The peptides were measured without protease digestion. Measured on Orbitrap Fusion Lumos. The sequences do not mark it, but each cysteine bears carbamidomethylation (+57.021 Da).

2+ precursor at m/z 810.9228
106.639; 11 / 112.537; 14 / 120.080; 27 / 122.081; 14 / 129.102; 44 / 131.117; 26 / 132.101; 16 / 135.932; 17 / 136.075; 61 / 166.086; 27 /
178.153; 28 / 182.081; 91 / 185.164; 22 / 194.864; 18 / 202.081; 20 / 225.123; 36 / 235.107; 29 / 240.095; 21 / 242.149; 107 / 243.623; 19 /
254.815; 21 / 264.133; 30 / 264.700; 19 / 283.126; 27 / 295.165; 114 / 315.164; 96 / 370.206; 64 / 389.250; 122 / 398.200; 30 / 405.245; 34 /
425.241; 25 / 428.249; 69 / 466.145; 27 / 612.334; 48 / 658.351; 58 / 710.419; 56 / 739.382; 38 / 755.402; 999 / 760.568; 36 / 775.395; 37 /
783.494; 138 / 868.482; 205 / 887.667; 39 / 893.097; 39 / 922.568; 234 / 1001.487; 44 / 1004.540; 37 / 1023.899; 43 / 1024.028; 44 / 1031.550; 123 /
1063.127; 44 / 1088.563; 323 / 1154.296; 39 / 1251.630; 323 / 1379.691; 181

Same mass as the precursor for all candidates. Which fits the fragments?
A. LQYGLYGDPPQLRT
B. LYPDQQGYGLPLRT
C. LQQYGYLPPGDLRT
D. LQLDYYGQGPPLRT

Candidate C. b and y ion matches: 3 for A, 2 for B, 10 for C and 3 for D.

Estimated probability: 0.99
Annotation: 136.08 = imm(Y), 225.12 = b2-NH3, 242.15 = b2, 370.21 = b3, 389.25 = y3, 658.35 = y6, 755.40 = y7, 868.48 = y8, 1031.55 = y9, 1088.56 = y10, 1251.63 = y11, 1379.69 = y12